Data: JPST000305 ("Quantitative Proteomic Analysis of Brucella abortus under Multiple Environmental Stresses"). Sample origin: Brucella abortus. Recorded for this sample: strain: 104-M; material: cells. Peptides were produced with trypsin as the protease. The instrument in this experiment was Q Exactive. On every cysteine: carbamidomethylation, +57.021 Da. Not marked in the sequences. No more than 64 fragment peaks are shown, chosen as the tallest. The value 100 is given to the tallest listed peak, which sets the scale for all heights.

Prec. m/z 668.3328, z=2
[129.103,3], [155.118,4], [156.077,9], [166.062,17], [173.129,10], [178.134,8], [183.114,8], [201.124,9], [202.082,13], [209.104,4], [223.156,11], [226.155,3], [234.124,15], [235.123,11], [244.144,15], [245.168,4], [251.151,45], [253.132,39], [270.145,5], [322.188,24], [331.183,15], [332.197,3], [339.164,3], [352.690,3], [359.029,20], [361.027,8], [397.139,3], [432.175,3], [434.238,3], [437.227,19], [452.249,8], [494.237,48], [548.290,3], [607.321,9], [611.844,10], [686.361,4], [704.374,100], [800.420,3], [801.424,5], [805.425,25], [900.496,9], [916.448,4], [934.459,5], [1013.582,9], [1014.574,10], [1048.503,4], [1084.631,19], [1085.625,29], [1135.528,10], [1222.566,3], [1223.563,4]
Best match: LSSNETPLGPSPH [99%]
Chemical formula: C57H90N16O21; Share of listed intensity explained: 50%; Bond coverage: 10 of 12; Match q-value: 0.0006; Source protein: Histidinol-phosphate aminotransferase (hisC, Q57AR7); Protein positions: 35-47; Organism: Brucella abortus; Precursor neutral mass: 1334.651 Da; Stretches of unproven order: G9-S11
Annotated peaks:
y1 156.077
a2 173.129
b2-H2O 183.114
b2 201.124
int(SN) 202.082
y2 253.132
b3-H2O 270.145
int(GPSP) 339.164
y7++ 352.690
int(SNET) 432.175
int(PLGPS) 452.249
y5 494.237
y6 607.321
y7-H2O 686.361
y7 704.374
y8 805.425
y9-H2O 916.448
y9 934.459
y10 1048.503
y11 1135.528
y12 1222.566
y12 13C 1223.563